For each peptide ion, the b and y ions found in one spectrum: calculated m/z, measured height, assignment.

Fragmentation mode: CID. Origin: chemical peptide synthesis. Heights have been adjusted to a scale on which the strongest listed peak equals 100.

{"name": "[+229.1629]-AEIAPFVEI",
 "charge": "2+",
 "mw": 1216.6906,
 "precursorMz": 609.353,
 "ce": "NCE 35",
 "mz": [261.14,360.21,430.25,543.33,614.37,675.37,858.49,957.56,1086.60],
 "abundance": [9,4,11,100,24,4,17,46,7],
 "ion": ["y2","y3","b2","b3","b4","y6","b6","b7","b8"]}

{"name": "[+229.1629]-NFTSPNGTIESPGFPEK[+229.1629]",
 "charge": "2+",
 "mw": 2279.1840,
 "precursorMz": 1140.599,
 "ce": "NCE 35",
 "mz": [344.21,376.28,491.28,505.32,592.33,602.37,616.84,679.36,749.44,776.41,801.42,806.46,890.46,903.51,947.48,990.55,1048.53,1119.59,1161.61,1232.67,1290.65,1333.72,1377.68,1390.74,1504.78,1531.76,1601.84,1678.83,1688.87,1789.92,1904.92,1936.99],
 "abundance": [7,19,14,2,17,80,3,37,11,1,1,11,11,100,5,53,19,16,12,14,49,6,50,9,2,5,34,30,11,6,10,3],
 "ion": ["b1","y1","b2","y2","b3","y3","y9^2+","b4","y4","b5","y13^2+","y5","b6","y6","b7","y7","b8","y8","b9","y9","b10","y10","b11","y11","y12","b13","y13","b14","y14","y15","b16","y16"]}

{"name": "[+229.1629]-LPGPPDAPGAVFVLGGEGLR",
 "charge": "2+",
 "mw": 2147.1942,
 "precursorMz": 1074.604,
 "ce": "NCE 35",
 "mz": [343.25,345.22,440.31,497.33,531.29,588.31,701.39,777.92,800.46,806.46,826.44,854.95,877.50,903.48,947.53,1031.57,1046.60,1102.61,1117.64,1174.66,1201.68,1271.71,1342.75,1348.75,1447.81,1457.77,1554.83,1560.90,1651.88,1708.90,1803.98,1805.95,1974.09],
 "abundance": [22,3,1,7,2,7,7,1,4,50,77,4,8,100,10,1,6,1,2,5,2,46,90,2,3,3,10,3,9,4,3,73,1],
 "ion": ["b1","y3","b2","b3","y5","y6","y7","y16^2+","y8","b6","y17^2+","y18^2+","b7","y19^2+","y9","b9","y10","b10","y11","y12","b11","y13","y14","b12","b13","y15","y16","b14","y17","y18","b17","y19","b19"]}

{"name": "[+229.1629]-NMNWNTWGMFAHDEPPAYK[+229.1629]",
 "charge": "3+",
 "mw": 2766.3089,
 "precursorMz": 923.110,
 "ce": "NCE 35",
 "mz": [344.21,354.22,376.28,402.74,467.27,475.25,524.78,539.34,589.30,593.31,610.38,628.83,702.36,707.43,767.88,775.38,796.39,804.48,860.39,889.42,933.52,939.96,982.42,990.47,996.98,1030.95,1048.55,1079.48,1090.02,1115.00,1147.04,1176.55,1185.61,1196.53,1212.56,1233.57,1256.65,1364.61,1403.72,1511.68,1582.71,1963.84],
 "abundance": [3,3,27,8,1,11,3,6,4,11,6,11,7,24,4,8,9,100,27,17,12,3,97,10,3,6,20,1,7,6,4,9,9,14,5,7,14,7,2,7,13,3],
 "ion": ["b1","y4^2+","y1","y5^2+","y6^2+","b2","y7^2+","y2","b3","y8^2+","y3","y9^2+","y10^2+","y4","y11^2+","b4","y12^2+","y5","b12^2+","b5","y6","y14^2+","b14^2+","b6","y15^2+","b15^2+","y7","b16^2+","y16^2+","b17^2+","y17^2+","b7","y8","b18^2+","y18^2+","b8","y9","b9","y10","b10","b11","b14"]}